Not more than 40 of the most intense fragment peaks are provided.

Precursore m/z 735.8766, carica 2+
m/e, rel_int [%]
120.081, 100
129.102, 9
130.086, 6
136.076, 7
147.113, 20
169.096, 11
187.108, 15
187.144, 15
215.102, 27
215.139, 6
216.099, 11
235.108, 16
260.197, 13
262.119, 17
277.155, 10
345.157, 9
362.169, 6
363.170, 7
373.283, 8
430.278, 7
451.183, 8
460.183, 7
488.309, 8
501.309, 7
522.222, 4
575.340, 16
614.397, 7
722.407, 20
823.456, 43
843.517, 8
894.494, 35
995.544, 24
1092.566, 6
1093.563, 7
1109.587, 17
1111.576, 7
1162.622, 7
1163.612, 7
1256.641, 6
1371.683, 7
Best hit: VDFNTATFSDILK
P(correct): 99%
Could also be: none found
Modified residues: none | Molecular formula: C67H103N15O22 | Mass error: -1.1 ppm | Explained intensity: 81% | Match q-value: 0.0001 | Neutral mass: 1469.739 Da | Stretches of unproven order: none
Peak assignments:
m/z 120.081: imm(F)
m/z 129.102: y1-H2O
m/z 130.086: y1-NH3
m/z 147.113: y1
m/z 187.108: a2
m/z 215.102: b2
m/z 216.099: internal-NT
m/z 235.108: internal-FS
m/z 260.197: y2
m/z 262.119: internal-FN
m/z 345.157: internal-FNT-H2O
m/z 362.169: b3
m/z 363.170: internal-FNT
m/z 373.283: y3
m/z 451.183: internal-TFSD
m/z 488.309: y4
m/z 575.340: y5
m/z 722.407: y6
m/z 823.456: y7
m/z 894.494: y8
m/z 995.544: y9
m/z 1092.566: y10-NH3
m/z 1093.563: y10-NH3 isotope
m/z 1109.587: y10
m/z 1256.641: y11
m/z 1371.683: y12

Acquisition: The peptides result from digestion with trypsin. The measurements were made on Q Exactive.